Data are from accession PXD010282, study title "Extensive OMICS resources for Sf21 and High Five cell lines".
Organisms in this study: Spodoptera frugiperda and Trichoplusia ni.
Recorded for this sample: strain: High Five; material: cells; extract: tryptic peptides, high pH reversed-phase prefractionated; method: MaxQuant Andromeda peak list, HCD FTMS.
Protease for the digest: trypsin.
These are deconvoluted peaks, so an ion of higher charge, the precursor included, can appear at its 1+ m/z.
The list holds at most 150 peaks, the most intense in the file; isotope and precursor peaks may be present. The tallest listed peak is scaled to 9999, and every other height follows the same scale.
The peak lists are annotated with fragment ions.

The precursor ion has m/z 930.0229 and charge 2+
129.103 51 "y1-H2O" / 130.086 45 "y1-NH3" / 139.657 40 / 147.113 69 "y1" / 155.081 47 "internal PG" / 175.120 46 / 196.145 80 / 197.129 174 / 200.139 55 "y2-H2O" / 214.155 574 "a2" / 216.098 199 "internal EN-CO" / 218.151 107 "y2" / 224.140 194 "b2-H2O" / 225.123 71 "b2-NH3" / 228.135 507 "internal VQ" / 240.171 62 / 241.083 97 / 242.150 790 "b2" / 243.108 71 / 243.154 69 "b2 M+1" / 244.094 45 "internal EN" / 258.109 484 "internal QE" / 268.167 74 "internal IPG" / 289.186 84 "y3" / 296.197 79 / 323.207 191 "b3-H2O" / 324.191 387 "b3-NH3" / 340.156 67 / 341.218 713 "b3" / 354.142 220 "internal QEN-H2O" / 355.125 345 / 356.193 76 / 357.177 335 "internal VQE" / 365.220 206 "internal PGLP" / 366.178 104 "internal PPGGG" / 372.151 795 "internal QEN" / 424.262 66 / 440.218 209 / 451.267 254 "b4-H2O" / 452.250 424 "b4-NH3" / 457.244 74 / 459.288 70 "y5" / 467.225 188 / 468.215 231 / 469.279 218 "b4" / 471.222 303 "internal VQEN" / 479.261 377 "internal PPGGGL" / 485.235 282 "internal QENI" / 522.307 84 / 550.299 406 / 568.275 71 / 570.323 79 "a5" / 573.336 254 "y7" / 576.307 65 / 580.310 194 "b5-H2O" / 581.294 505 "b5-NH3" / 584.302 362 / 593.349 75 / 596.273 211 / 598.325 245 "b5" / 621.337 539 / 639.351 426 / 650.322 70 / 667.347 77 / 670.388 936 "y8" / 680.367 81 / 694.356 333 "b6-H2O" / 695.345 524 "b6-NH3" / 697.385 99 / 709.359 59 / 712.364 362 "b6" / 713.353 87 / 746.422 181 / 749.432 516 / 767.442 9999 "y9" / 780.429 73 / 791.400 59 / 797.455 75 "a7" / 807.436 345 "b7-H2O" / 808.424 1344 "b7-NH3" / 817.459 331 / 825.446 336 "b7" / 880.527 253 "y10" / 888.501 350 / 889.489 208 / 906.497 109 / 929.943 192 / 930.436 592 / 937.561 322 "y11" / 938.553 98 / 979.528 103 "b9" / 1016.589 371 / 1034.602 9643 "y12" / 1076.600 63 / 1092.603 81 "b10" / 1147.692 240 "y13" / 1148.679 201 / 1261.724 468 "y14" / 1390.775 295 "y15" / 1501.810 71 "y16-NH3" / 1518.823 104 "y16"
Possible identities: {"QLVQENIPGLPPGGGLAAK": "very high, 99%"}
PTMs: none; Molecular formula: C83H139N23O25; Calculated mass: 1858.0312 Da; Intensity explained: 82%; Backbone bonds with an ion: 15 of 18; Measured neutral mass: 1858.031 Da; Order taken from the database: Q1-L2, G15-L16